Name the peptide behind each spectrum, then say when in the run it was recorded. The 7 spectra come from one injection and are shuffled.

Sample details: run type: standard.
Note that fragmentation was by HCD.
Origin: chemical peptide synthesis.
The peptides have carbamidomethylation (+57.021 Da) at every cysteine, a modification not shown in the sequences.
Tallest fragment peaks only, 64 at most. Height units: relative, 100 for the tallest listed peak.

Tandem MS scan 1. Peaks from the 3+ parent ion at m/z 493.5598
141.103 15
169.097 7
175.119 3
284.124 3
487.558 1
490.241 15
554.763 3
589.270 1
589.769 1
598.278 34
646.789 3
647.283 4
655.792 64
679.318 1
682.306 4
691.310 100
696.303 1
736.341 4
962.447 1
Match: PADSESRGGSSCLR
ID confidence: very strong
Fragment annotation:
| m/z | ion |
|---|---|
| 141.103 | a2 |
| 169.097 | b2 |
| 175.119 | y1 |
| 284.124 | b3 |
| 487.558 | precursor-H2O(3+) |
| 490.241 | y9(2+) |
| 554.763 | y10(2+) |
| 589.270 | y11-H2O(2+) |
| 589.769 | y11-NH3(2+) |
| 598.278 | y11(2+) |
| 646.789 | y12-H2O(2+) |
| 647.283 | y12-NH3(2+) |
| 655.792 | y12(2+) |
| 679.318 | y6 |
| 682.306 | y13-H2O(2+) |
| 691.310 | y13(2+) |
| 736.341 | y7 |
| 962.447 | y9-NH3 |
RT: 11.9 min

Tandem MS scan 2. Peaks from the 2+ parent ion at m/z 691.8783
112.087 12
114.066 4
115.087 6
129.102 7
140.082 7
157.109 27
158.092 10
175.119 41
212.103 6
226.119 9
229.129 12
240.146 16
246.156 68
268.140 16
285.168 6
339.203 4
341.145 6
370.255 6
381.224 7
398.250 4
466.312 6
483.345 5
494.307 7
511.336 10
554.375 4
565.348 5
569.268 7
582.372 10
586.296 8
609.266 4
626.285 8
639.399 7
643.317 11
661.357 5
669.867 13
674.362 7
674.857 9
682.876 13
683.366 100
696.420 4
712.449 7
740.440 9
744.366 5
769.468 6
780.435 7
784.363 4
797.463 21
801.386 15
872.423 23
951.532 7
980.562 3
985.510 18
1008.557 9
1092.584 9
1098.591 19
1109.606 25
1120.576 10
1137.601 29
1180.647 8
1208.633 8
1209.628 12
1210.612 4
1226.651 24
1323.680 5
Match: RQLLAGTGPGGEAR
ID confidence: very strong
Fragment annotation:
| m/z | ion |
|---|---|
| 112.087 | imm. R-NH3 |
| 157.109 | y1-H2O |
| 158.092 | y1-NH3 |
| 175.119 | y1 |
| 212.103 | int GPG |
| 229.129 | y2-NH3 |
| 246.156 | y2 |
| 268.140 | b2-NH3 |
| 285.168 | b2 |
| 341.145 | int PGGE |
| 370.255 | a3 |
| 381.224 | b3-NH3 |
| 398.250 | b3 |
| 494.307 | b4-NH3 |
| 511.336 | b4 |
| 554.375 | a5 |
| 565.348 | b5-NH3 |
| 569.268 | y6-NH3 |
| 582.372 | b5 |
| 586.296 | y6 |
| 626.285 | y7-NH3 |
| 639.399 | b6 |
| 643.317 | y7 |
| 682.876 | precursor-H2O(2+) |
| 683.366 | precursor-NH3(2+) |
| 712.449 | a7 |
| 740.440 | b7 |
| 744.366 | y8 |
| 769.468 | a8 |
| 780.435 | b8-NH3 |
| 784.363 | y9-NH3 |
| 797.463 | b8 |
| 801.386 | y9 |
| 872.423 | y10 |
| 951.532 | b10 |
| 980.562 | a11 |
| 985.510 | y11 |
| 1008.557 | b11 |
| 1098.591 | y12 |
| 1109.606 | a12 |
| 1120.576 | b12-NH3 |
| 1137.601 | b12 |
| 1180.647 | a13 |
| 1208.633 | b13 |
| 1209.628 | y13-NH3 |
| 1226.651 | y13 |
RT: 20.8 min

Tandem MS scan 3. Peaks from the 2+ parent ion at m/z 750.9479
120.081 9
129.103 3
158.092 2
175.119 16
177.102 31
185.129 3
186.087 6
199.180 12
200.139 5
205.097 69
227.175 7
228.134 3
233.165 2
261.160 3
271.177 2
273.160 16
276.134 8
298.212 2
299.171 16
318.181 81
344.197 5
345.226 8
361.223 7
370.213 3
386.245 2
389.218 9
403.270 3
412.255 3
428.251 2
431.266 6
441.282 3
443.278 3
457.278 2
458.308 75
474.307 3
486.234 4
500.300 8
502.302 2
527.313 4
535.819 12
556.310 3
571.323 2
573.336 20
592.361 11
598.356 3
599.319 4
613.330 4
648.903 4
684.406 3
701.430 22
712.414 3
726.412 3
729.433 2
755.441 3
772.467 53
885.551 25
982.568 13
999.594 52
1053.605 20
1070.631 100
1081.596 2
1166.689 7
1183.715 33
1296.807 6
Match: GFLIANLAKDLGLR
ID confidence: very strong
Fragment annotation:
| m/z | ion |
|---|---|
| 120.081 | imm. F |
| 158.092 | y1-NH3 |
| 175.119 | y1 |
| 177.102 | a2 |
| 185.129 | int IA |
| 186.087 | int AN |
| 199.180 | int LI-CO |
| 200.139 | int AK |
| 205.097 | b2 |
| 227.175 | int LI |
| 228.134 | int NL |
| 233.165 | int FL-CO |
| 261.160 | int FL |
| 271.177 | y2-NH3 |
| 298.212 | int LIA |
| 299.171 | int IAN |
| 318.181 | b3 |
| 345.226 | y3 |
| 403.270 | a4 |
| 412.255 | int LIAN |
| 428.251 | int LAKD |
| 431.266 | b4 |
| 441.282 | y4-NH3 |
| 443.278 | y8(2+) |
| 458.308 | y4 |
| 474.307 | a5 |
| 500.300 | y9(2+) |
| 502.302 | b5 |
| 535.819 | y10(2+) |
| 556.310 | y5-NH3 |
| 573.336 | y5 |
| 592.361 | y11(2+) |
| 599.319 | b6-NH3 |
| 648.903 | y12(2+) |
| 684.406 | y6-NH3 |
| 701.430 | y6 |
| 729.433 | b7 |
| 755.441 | y7-NH3 |
| 772.467 | y7 |
| 885.551 | y8 |
| 982.568 | y9-NH3 |
| 999.594 | y9 |
| 1053.605 | y10-NH3 |
| 1070.631 | y10 |
| 1166.689 | y11-NH3 |
| 1183.715 | y11 |
| 1296.807 | y12 |
RT: 57.6 min

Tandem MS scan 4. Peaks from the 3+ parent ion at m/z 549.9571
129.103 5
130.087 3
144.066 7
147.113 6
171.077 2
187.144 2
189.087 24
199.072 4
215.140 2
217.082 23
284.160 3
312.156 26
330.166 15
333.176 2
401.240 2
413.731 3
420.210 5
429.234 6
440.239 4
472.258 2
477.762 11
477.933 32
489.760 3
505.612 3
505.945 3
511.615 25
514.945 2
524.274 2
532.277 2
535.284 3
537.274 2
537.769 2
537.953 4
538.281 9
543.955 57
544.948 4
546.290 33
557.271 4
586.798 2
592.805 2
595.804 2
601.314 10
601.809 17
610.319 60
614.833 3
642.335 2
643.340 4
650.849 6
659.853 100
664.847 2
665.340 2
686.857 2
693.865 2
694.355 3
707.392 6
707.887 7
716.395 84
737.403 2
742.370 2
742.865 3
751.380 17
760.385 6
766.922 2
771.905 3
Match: DTLVQHQRIHSGEK
ID confidence: very strong
Fragment annotation:
| m/z | ion |
|---|---|
| 129.103 | y1-H2O |
| 130.087 | y1-NH3 |
| 147.113 | y1 |
| 187.144 | int TL-CO |
| 189.087 | a2 |
| 199.072 | b2-H2O |
| 215.140 | int TL |
| 217.082 | b2 |
| 312.156 | b3-H2O |
| 330.166 | b3 |
| 333.176 | y3 |
| 401.240 | a4 |
| 413.731 | y7(2+) |
| 420.210 | y4 |
| 429.234 | b4 |
| 440.239 | y11(3+) |
| 477.762 | y8(2+) |
| 477.933 | y12(3+) |
| 489.760 | b8(2+) |
| 511.615 | y13(3+) |
| 543.955 | precursor-H2O(3+) |
| 546.290 | y9(2+) |
| 557.271 | y5 |
| 601.314 | y10-H2O(2+) |
| 601.809 | y10-NH3(2+) |
| 610.319 | y10(2+) |
| 614.833 | b10(2+) |
| 650.849 | y11-H2O(2+) |
| 659.853 | y11(2+) |
| 686.857 | b12(2+) |
| 694.355 | b6 |
| 707.392 | y12-H2O(2+) |
| 707.887 | y12-NH3(2+) |
| 716.395 | y12(2+) |
| 742.370 | b13-H2O(2+) |
| 742.865 | b13-NH3(2+) |
| 751.380 | b13(2+) |
| 766.922 | y13(2+) |
RT: 13.2 min

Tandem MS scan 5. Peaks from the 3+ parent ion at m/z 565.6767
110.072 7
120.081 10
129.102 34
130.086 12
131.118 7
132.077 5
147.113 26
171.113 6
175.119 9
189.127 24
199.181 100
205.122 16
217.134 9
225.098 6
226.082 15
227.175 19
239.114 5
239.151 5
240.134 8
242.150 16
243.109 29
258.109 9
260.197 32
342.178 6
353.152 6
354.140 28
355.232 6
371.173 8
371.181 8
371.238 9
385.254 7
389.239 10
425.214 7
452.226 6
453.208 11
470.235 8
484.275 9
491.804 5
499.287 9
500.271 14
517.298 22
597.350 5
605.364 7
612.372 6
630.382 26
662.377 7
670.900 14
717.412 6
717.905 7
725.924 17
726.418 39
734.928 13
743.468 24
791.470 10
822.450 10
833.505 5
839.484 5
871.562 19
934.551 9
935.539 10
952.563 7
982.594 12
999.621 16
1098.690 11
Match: LLQNQVQKLIQELK
ID confidence: very strong
Fragment annotation:
| m/z | ion |
|---|---|
| 129.102 | y1-H2O |
| 130.086 | y1-NH3 |
| 147.113 | y1 |
| 199.181 | a2 |
| 227.175 | b2 |
| 242.150 | int LQ |
| 243.109 | int QN |
| 258.109 | int QE |
| 260.197 | y2 |
| 342.178 | int NQV |
| 355.232 | b3 |
| 389.239 | y3 |
| 470.235 | int QNQV |
| 484.275 | int LIQE |
| 491.804 | y8-NH3(2+) |
| 499.287 | y4-H2O |
| 500.271 | y4-NH3 |
| 517.298 | y4 |
| 605.364 | y10-NH3(2+) |
| 612.372 | y5-H2O |
| 630.382 | y5 |
| 670.900 | y11(2+) |
| 725.924 | y12-H2O(2+) |
| 726.418 | y12-NH3(2+) |
| 734.928 | y12(2+) |
| 743.468 | y6 |
| 791.470 | y13(2+) |
| 871.562 | y7 |
| 934.551 | b8-H2O |
| 935.539 | b8-NH3 |
| 952.563 | b8 |
| 982.594 | y8-NH3 |
| 999.621 | y8 |
| 1098.690 | y9 |
RT: 49.7 min

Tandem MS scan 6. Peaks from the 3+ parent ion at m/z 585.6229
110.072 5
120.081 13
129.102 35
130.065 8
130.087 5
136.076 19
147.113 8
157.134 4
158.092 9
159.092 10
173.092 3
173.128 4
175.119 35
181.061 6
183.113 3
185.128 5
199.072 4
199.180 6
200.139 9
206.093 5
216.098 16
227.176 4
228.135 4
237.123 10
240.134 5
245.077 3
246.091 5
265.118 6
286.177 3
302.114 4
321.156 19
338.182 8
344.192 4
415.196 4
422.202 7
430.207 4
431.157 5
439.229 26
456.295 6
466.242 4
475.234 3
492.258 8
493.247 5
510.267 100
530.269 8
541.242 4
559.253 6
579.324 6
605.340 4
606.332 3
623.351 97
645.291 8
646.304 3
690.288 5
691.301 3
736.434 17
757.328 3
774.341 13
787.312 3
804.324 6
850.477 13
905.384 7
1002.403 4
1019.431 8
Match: SQKWDEMNILATYR
ID confidence: very strong
Fragment annotation:
| m/z | ion |
|---|---|
| 136.076 | imm. Y |
| 157.134 | int LA-CO |
| 158.092 | y1-NH3 |
| 159.092 | imm. W |
| 173.092 | int AT |
| 175.119 | y1 |
| 185.128 | int LA |
| 199.072 | b2-NH3 |
| 199.180 | int IL-CO |
| 200.139 | int NI-CO |
| 216.098 | b2 |
| 227.176 | int IL |
| 228.135 | int NI |
| 237.123 | int TY-CO |
| 245.077 | int DE |
| 246.091 | int MN |
| 265.118 | int TY |
| 286.177 | int LAT |
| 302.114 | int WD |
| 321.156 | y2-NH3 |
| 338.182 | y2 |
| 344.192 | b3 |
| 422.202 | y3-NH3 |
| 430.207 | int KWD |
| 431.157 | int WDE |
| 439.229 | y3 |
| 492.258 | y4-H2O |
| 510.267 | y4 |
| 530.269 | b4 |
| 559.253 | int KWDE |
| 605.340 | y5-H2O |
| 623.351 | y5 |
| 736.434 | y6 |
| 774.341 | b6 |
| 850.477 | y7 |
| 905.384 | b7 |
| 1002.403 | b8-NH3 |
| 1019.431 | b8 |
RT: 41.3 min

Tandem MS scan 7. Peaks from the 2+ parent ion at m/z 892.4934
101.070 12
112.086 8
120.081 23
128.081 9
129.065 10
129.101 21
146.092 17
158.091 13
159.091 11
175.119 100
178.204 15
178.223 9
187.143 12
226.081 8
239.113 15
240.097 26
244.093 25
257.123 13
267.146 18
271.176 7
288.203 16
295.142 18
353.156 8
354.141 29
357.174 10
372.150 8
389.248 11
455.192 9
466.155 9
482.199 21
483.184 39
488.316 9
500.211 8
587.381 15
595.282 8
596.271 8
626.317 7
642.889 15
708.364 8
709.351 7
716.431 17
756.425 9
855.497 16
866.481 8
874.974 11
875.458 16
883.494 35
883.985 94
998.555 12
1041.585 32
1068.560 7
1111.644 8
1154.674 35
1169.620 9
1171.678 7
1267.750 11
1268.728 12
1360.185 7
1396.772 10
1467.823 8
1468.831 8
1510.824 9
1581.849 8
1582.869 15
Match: QQNEILWREVVTLR
ID confidence: very strong
Fragment annotation:
| m/z | ion |
|---|---|
| 101.070 | a1 |
| 112.086 | imm. R-NH3 |
| 158.091 | y1-NH3 |
| 159.091 | imm. W |
| 175.119 | y1 |
| 226.081 | int NE-H2O |
| 239.113 | b2-H2O |
| 240.097 | b2-NH3 |
| 244.093 | int NE |
| 257.123 | b2 |
| 271.176 | y2-NH3 |
| 288.203 | y2 |
| 353.156 | b3-H2O |
| 354.141 | b3-NH3 |
| 357.174 | int NEI |
| 372.150 | int QNE |
| 389.248 | y3 |
| 482.199 | b4-H2O |
| 483.184 | b4-NH3 |
| 488.316 | y4 |
| 500.211 | b4 |
| 587.381 | y5 |
| 595.282 | b5-H2O |
| 596.271 | b5-NH3 |
| 642.889 | y10(2+) |
| 708.364 | b6-H2O |
| 709.351 | b6-NH3 |
| 716.431 | y6 |
| 855.497 | y7-NH3 |
| 883.494 | precursor-H2O(2+) |
| 883.985 | precursor-NH3(2+) |
| 1041.585 | y8-NH3 |
| 1068.560 | b8 |
| 1154.674 | y9-NH3 |
| 1171.678 | y9 |
| 1267.750 | y10-NH3 |
| 1396.772 | y11-NH3 |
| 1510.824 | y12-NH3 |
RT: 44.4 min